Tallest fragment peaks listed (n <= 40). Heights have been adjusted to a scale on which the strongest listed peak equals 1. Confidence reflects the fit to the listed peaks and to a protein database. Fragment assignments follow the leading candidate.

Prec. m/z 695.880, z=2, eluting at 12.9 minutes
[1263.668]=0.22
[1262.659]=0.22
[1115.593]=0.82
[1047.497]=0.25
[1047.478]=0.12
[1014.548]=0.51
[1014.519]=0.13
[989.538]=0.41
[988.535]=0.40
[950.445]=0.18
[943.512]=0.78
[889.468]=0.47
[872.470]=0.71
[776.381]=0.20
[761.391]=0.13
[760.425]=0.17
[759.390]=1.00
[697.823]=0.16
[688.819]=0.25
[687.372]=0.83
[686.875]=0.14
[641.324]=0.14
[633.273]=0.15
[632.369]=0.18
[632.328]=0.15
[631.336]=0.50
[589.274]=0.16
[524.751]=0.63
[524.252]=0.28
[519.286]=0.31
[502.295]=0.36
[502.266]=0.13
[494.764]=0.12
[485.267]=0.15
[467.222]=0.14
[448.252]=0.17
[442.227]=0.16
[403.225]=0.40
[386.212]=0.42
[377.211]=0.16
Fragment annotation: 377.211 -> b3, 403.225 -> y3, 442.227 -> internal AIQE, 448.252 -> b4, 485.267 -> y4-NH3, 502.295 -> y4, 519.286 -> b5, 631.336 -> y5, 632.369 -> b6, 686.875 -> precursor-H2O^2, 687.372 -> precursor-NH3^2, 759.390 -> y6, 760.425 -> b7, 872.470 -> y7, 889.468 -> b8, 943.512 -> y8, 988.535 -> b9, 989.538 -> b9 M+1, 1014.548 -> y9, 1115.593 -> y10, 1262.659 -> y11, 1263.668 -> y11 M+1
Peptide call: KFTAAIQEVQQK, high
PTMs: none
Elemental formula: C62H103N17O19
Explained intensity: 71%
Bonds covered: 9 of 11
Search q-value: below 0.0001
Neutral mass: 1389.745 Da

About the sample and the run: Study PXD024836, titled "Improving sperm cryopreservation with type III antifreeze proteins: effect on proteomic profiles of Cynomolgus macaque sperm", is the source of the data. Digest: trypsin. Source instrument: timsTOF Pro.